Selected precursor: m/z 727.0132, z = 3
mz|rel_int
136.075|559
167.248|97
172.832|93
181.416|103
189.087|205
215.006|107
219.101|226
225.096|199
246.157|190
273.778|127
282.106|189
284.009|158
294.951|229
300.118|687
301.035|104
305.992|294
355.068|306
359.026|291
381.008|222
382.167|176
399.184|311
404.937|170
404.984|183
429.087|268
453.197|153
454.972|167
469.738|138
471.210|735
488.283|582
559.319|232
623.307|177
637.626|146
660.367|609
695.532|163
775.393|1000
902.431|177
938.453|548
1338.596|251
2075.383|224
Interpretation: DTTVISHSPNTSYDTALEAR at M+1
How sure: 90%
Also possible: none
Modified residues: none | Intensity explained: 50% | Protein: Angiomotin (AMOT, Q4VCS5) | Residues: 707-726 | Taxon: Homo sapiens
Annotated peaks: 246.157 y2, 488.283 y4, 559.319 y5, 660.367 y6, 775.393 y7, 938.453 b9, 469.738 b9^2, 902.431 b17^2, 300.118 b3-18, 399.184 b4-18, 189.087 a2, 225.096 internal-SH, 136.075 imm(Y)

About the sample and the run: The origin of the sample is Homo sapiens. Protein digestion was performed with trypsin. Precursors were fragmented using HCD.